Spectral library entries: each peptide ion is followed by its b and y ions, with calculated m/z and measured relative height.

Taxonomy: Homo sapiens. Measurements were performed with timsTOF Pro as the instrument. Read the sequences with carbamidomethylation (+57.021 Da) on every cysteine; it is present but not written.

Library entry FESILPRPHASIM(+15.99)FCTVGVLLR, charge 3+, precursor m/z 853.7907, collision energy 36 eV
277.118: 24 <b2>
288.203: 77 <y2>
364.150: 71 <b3>
401.287: 20 <y3>
459.266: 49 <y8^2>
477.234: 97 <b4>
500.355: 58 <y4>
539.296: 18 <b9^2>
557.377: 53 <y5>
574.814: 22 <b10^2>
590.318: 45 <b5>
606.317: 33 <y10^2>
618.330: 45 <b11^2>
656.445: 24 <y6>
662.859: 66 <y11^2>
674.872: 62 <b12^2>
706.375: 51 <y12^2>
741.894: 58 <y13^2>
748.390: 45 <b13^2>
757.493: 37 <y7>
821.924: 34 <b14^2>
843.472: 18 <b7>
858.950: 37 <y15^2>
917.524: 37 <y8>
937.000: 37 <y16^2>
952.463: 49 <b16^2>
985.527: 100 <y17^2>
1030.508: 28 <b18^2>
1042.069: 90 <y18^2>
1064.592: 20 <y9>
1077.584: 8 <b9>
1098.611: 27 <y19^2>
1142.127: 27 <y20^2>
1148.621: 22 <b10>
1193.126: 8 <b21^2>
1206.648: 32 <y21^2>
1211.628: 18 <y10>
1235.653: 37 <b11>
1348.737: 34 <b12>
1411.744: 34 <y12>

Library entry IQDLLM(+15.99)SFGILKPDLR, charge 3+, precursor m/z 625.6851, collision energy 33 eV
242.150: 41 <b2>
288.203: 100 <y2>
357.177: 42 <b3>
371.235: 47 <y6^2>
403.230: 24 <y3>
427.777: 34 <y7^2>
456.287: 19 <y8^2>
470.261: 16 <b4>
500.283: 72 <y4>
529.821: 29 <y9^2>
573.338: 27 <y10^2>
628.378: 24 <y5>
646.855: 27 <y11^2>
703.397: 45 <y12^2>
730.380: 32 <b6>
741.462: 20 <y6>
759.939: 32 <y13^2>
817.453: 31 <y14^2>
854.546: 35 <y7>
881.482: 34 <y15^2>
911.567: 23 <y8>
964.481: 28 <b8>
1021.502: 16 <b9>
1058.636: 10 <y9>
1145.668: 23 <y10>
1292.703: 20 <y11>

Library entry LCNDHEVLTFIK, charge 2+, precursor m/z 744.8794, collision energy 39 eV
260.197: 37 <y2>
274.122: 35 <b2>
407.265: 26 <y3>
503.192: 26 <b4>
508.313: 73 <y4>
621.397: 56 <y5>
640.251: 100 <b5>
720.465: 48 <y6>
769.293: 46 <b6>
849.508: 31 <y7>
868.362: 41 <b7>
981.446: 21 <b8>
986.567: 40 <y8>
1082.494: 21 <b9>
1101.594: 6 <y9>
1215.637: 31 <y10>
1229.562: 13 <b10>
1342.646: 8 <b11>
1375.667: 23 <y11>

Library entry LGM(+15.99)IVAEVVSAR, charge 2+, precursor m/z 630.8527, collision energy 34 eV
318.148: 62 <b3>
431.232: 38 <b4>
432.257: 63 <y4>
531.325: 61 <y5>
601.338: 12 <b6>
660.367: 62 <y6>
731.405: 100 <y7>
830.473: 64 <y8>
943.557: 34 <y9>
1086.586: 61 <b11>

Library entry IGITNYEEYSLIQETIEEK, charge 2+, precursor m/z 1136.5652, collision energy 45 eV
284.197: 65 <b3>
405.198: 85 <y3>
518.282: 11 <y4>
619.330: 100 <y5>
662.351: 24 <b6>
748.372: 39 <y6>
791.393: 51 <b7>
876.431: 30 <y7>
920.436: 37 <b8>
989.515: 45 <y8>
1189.631: 37 <y10>
1352.694: 21 <y11>
1653.801: 32 <b14>

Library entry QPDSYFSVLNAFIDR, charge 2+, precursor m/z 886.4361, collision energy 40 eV
290.146: 100 <y2>
403.230: 63 <y3>
428.178: 84 <b4>
550.298: 58 <y4>
591.241: 38 <b5>
621.336: 60 <y5>
735.378: 51 <y6>
738.309: 32 <b6>
848.462: 52 <y7>
947.531: 39 <y8>
1034.563: 66 <y9>
1181.631: 58 <y10>
1431.727: 27 <y12>

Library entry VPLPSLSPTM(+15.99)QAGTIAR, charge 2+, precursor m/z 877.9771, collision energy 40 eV
197.128: 18 <b2>
246.156: 37 <y2>
310.213: 53 <b3>
359.240: 11 <y3>
407.265: 37 <b4>
460.288: 42 <y4>
494.297: 58 <b5>
517.309: 54 <y5>
588.346: 44 <y6>
607.381: 100 <b6>
694.413: 65 <b7>
716.405: 26 <y7>
791.466: 12 <b8>
863.440: 31 <y8>
892.514: 11 <b9>
964.488: 34 <y9>
1061.541: 94 <y10>
1148.573: 65 <y11>
1167.608: 32 <b11>
1238.645: 29 <b12>
1261.657: 6 <y12>
1295.666: 24 <b13>
1348.689: 23 <y13>
1445.742: 28 <y14>
1558.826: 6 <y15>
1580.835: 8 <b16>

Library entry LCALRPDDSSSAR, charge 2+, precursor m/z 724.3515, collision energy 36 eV
274.122: 20 <b2>
333.188: 58 <y3>
420.220: 100 <y4>
458.243: 64 <b4>
507.252: 96 <y5>
614.344: 85 <b5>
622.279: 60 <y6>
737.306: 47 <y7>
826.424: 16 <b7>
834.359: 68 <y8>
941.451: 55 <b8>
1115.515: 62 <b10>

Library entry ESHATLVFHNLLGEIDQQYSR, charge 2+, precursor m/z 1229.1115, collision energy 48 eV
262.151: 68 <y2>
425.178: 85 <b4>
526.226: 63 <b5>
553.273: 85 <y4>
639.310: 51 <b6>
681.331: 46 <y5>
738.378: 74 <b7>
796.358: 31 <y6>
1022.505: 100 <b9>
1038.485: 66 <y8>
1208.591: 82 <y10>
1572.776: 77 <y13>

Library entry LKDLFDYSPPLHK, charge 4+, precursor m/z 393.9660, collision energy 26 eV
284.172: 56 <y2>
357.213: 65 <b3>
397.256: 64 <y3>
470.297: 51 <b4>
494.309: 100 <y4>
591.361: 69 <y5>
678.393: 44 <y6>
895.456: 26 <b7>

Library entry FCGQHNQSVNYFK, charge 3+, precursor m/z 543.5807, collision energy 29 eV
294.181: 70 <y2>
308.106: 48 <b2>
443.227: 56 <y7^2>
457.245: 58 <y3>
480.193: 47 <b8^2>
500.248: 64 <y8^2>
529.727: 50 <b9^2>
568.778: 23 <y9^2>
571.287: 76 <y4>
630.245: 41 <b5>
632.807: 100 <y10^2>
661.318: 59 <y11^2>
668.280: 18 <b11^2>
670.356: 43 <y5>
741.333: 46 <y12^2>
757.388: 57 <y6>
999.489: 42 <y8>
1058.447: 24 <b9>